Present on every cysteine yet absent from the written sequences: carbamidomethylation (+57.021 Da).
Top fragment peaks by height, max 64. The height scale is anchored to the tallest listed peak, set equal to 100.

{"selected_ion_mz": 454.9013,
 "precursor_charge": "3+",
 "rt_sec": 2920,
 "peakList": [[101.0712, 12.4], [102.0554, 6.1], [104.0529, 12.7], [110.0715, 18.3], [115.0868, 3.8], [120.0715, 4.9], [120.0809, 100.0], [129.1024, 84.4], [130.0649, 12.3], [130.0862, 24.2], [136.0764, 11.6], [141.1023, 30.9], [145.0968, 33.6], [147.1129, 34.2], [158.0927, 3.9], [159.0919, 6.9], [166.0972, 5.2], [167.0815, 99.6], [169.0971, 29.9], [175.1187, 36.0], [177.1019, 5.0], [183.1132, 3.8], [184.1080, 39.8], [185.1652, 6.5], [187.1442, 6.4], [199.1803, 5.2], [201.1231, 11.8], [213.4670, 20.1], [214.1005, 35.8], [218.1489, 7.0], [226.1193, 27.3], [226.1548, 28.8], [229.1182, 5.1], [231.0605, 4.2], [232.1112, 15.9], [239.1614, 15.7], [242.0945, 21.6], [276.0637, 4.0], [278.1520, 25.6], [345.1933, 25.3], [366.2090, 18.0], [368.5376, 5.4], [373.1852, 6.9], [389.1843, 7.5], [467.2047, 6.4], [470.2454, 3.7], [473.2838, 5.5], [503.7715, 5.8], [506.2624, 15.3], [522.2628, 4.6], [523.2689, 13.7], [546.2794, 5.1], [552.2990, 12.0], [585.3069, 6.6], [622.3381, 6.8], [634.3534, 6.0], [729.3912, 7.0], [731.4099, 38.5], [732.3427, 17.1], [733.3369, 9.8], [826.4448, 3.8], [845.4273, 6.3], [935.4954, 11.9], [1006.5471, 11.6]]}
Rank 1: QMPAGFPKVEMK
How sure: high, 99%
Not ruled out: none found
Precursor mass error: -1.1 ppm; Share of listed intensity explained: 46%; Cleavages seen: 8 of 11; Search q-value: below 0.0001; Neutral mass: 1361.682 Da; Residues the ladder does not order: Q1-M2, G5-F6, V9-E10
Peak annotations: 147.11 (y1); 278.15 (y2); 506.26 (y4); 634.35 (y5); 731.41 (y6); 366.21 (y6 2+); 935.50 (y8); 1006.55 (y9); 503.77 (y9 2+); 552.30 (y10 2+); 129.10 (y1-H2O); 130.09 (y1-NH3); 389.18 (y3-H2O); 242.09 (b2-H2O); 467.20 (b5-H2O); 470.25 (b9-NH3 2+); 101.07 (a1); 232.11 (a2); 226.12 (int(PAG)); 373.19 (int(PAGF)); 585.31 (int(PKVEM)); 102.06 (Imm-E); 104.05 (Imm-M); 120.08 (Imm-F)

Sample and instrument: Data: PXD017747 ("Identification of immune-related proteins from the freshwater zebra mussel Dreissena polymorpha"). The sample analysed here came from Dreissena polymorpha. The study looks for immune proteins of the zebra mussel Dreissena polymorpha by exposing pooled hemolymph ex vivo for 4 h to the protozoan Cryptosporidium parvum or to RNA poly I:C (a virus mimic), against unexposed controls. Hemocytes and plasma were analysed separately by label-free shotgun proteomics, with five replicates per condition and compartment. The peptides result from digestion with trypsin. Acquisition was done on Q Exactive HF.